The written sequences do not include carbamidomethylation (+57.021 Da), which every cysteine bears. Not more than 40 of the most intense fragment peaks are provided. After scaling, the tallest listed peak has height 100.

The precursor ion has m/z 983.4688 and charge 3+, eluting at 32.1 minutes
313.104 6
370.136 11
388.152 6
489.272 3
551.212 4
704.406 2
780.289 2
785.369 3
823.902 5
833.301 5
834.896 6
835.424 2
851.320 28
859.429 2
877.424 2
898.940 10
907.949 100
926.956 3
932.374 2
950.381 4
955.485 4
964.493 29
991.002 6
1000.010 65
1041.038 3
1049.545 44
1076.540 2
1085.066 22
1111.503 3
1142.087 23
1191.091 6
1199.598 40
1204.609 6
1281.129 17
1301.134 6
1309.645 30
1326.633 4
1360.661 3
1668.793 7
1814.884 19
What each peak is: y4 = 489.272, y6 +SK = 704.406, y10 = 1204.609, y15^2+ = 823.902, y16^2+ +A = 859.429, y17 +P = 1814.884, y17^2+ = 907.949, y18^2+ +L = 964.493, y19^2+ +A = 1000.010, y20^2+ +V = 1049.545, y21^2+ +A = 1085.066, y22^2+ +N = 1142.087, y23^2+ +D = 1199.598, y24^2+ +Y = 1281.129, y25^2+ +G = 1309.645, b5 = 388.152, b6 +Y = 551.212, b8 +DN = 780.289, b9 +A = 851.320, b10 +V = 950.381, y17-18^2+ = 898.940, y18-18^2+ = 955.485, y19-18^2+ = 991.002, y20-17^2+ = 1041.038, y21-17^2+ = 1076.540, y23-17^2+ = 1191.091, y25-17^2+ = 1301.134, b5-18 = 370.136, b9-18 = 833.301, b10-18 = 932.374
Best hit: [Formyl]-GGSTGYDNAVALPAGGRGDEEELSKENVK (prob. 60%); alternatively GGS[Formyl]TGYDNAVALPAGGRGDEEELSKENVK (prob. 20%); alternatively GGST[Formyl]GYDNAVALPAGGRGDEEELSKENVK (prob. 10%)

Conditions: The sample was taken from Arabidopsis thaliana. The study asks how loss of ABC1 atypical kinases changes the protein composition of chloroplast plastoglobules and thylakoids in Arabidopsis. Wild type and null mutants abc1k1, abc1k3 and abc1k6 were grown on soil, and plastoglobule and thylakoid proteins were separated on two gels (biological replicates). Each lane was cut into gel slices and analysed by label-free LC-MS/MS. Experimental condition: strain: Col-0; time: 2.5 weeks growth; medium: soil, 16 hour photoperiod. Peptides were generated by digestion with trypsin. The spectra were recorded on Q Exactive.